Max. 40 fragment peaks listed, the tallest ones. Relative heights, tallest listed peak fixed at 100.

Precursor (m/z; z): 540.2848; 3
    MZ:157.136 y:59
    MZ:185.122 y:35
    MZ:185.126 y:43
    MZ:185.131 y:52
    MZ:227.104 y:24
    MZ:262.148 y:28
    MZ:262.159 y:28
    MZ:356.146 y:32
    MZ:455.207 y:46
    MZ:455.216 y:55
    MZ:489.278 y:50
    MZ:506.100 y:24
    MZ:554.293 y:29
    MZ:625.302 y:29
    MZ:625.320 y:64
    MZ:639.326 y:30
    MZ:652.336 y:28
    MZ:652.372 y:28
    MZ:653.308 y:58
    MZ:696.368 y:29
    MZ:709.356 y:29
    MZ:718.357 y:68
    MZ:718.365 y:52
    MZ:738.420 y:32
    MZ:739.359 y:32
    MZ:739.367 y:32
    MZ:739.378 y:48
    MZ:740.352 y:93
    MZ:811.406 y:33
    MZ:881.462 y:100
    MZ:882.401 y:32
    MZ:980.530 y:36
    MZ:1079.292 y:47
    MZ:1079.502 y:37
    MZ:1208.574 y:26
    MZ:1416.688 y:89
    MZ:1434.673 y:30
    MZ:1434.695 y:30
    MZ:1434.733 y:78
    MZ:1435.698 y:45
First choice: ALPEEVVAASYQVSR
P(correct): 99%
Chemical formula: C71H115N19O24; Error: -2.3 ppm; Intensity explained: 44%; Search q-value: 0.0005; Residues whose order the peaks leave open: A1-L2, P3-V6, Q12-V13, S14-R15
Fragment ions: {"y2": 262.148, "y4": 489.278, "y5": 652.336, "y6": 739.378, "y8": 881.462, "y9": 980.530, "y13": 1434.733, "b2": 185.126, "b6": 639.326, "y13-H2O": 1416.688, "y13-NH3++": 709.356, "a2": 157.136, "int PEE": 356.146, "int PEEV": 455.216, "int PEEVVA": 625.320}

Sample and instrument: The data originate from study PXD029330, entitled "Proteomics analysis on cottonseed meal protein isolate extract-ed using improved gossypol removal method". The specimen is from Gossypium hirsutum. Recorded for this sample: material: cottonseed meal protein isolate; treatment: gossypol removal (phosphoric acid in ethanol). The proteins underwent trypsin digestion. Instrument | TripleTOF 6600.